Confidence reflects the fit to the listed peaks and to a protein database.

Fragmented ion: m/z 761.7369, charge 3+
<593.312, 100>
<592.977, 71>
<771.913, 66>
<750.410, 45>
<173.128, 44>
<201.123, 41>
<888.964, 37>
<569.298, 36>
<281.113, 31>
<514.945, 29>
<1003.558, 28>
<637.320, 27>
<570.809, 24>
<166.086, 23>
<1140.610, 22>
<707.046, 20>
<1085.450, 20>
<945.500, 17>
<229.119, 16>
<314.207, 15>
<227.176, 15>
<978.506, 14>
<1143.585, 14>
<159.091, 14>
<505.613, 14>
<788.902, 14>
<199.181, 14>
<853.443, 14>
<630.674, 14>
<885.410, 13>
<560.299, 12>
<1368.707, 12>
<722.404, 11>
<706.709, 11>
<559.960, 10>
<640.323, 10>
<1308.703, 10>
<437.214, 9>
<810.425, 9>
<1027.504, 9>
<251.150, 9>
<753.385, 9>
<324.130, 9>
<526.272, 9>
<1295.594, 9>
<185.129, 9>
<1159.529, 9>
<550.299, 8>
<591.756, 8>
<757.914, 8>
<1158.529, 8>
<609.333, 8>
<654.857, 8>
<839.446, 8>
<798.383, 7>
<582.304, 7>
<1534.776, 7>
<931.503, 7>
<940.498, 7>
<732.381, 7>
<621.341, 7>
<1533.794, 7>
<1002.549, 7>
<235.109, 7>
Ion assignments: y1 (166.086), y2 (281.113), y10 (1143.585), y14 (1533.794), b2 (201.123), b3 (314.207), b7 (750.410), b10 (1003.558), b11 (1140.610), b11++ (570.809), b13 (1308.703), b13++ (654.857), b15++ (771.913), b16++ (853.443), b17++ (888.964), b18++ (945.500), y5-H2O (560.299), a2 (173.128), internal LA (185.129), internal LL-CO (199.181), internal LL (227.176), internal LD (229.119), internal YA (235.109), internal HL (251.150), internal ADH (324.130), internal LADH (437.214), internal PHYAL (582.304)
Sequence: SLLADHLPGVHPAPHYALLDF
Certainty: very strong, 99%
Modifications: none | Monoisotopic mass: 2282.1848 Da | Matched intensity: 48% | Protein match: Glutathione S-transferase, N-terminal domain (Pden_2289, A1B4D6) | Protein positions: 232-252 | Taxon: Paracoccus denitrificans | Observed mass: 2282.189 Da

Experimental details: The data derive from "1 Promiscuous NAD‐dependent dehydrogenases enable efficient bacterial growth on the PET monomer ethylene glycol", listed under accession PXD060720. The sample is from Paracoccus denitrificans SD1. The sample: material: cells. Digestion enzyme: trypsin. The spectra come from Orbitrap Exploris 480, and fragmentation was by HCD.